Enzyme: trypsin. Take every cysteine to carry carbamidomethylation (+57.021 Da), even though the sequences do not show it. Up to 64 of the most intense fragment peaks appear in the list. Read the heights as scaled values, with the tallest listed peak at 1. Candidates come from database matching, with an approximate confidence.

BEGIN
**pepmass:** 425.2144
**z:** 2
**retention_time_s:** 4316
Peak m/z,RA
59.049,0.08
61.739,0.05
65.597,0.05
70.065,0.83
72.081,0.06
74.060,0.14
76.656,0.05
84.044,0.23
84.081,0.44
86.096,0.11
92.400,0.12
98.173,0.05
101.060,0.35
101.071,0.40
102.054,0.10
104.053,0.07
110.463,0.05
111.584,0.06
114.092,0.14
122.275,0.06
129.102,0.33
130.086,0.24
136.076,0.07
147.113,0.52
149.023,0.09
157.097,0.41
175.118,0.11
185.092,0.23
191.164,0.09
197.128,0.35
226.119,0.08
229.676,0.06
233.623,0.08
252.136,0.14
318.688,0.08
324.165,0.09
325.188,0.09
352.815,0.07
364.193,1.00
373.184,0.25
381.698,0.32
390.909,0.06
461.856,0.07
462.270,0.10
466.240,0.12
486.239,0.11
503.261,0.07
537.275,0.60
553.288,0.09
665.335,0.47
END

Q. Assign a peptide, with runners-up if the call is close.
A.
#1 SPQAYQR	very likely, 95%

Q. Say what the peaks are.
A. 70.065 = imm P, 84.044 = imm Q-NH3, 101.071 = imm Q, 136.076 = imm Y, 157.097 = a2, 175.118 = y1, 185.092 = b2, 373.184 = y6-NH3²⁺, 381.698 = y6²⁺, 466.240 = y3, 537.275 = y4, 665.335 = y5

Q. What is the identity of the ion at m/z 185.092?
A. At m/z 185.092 the ion is b2, which denotes the first 2 residues (SP), charge 1+.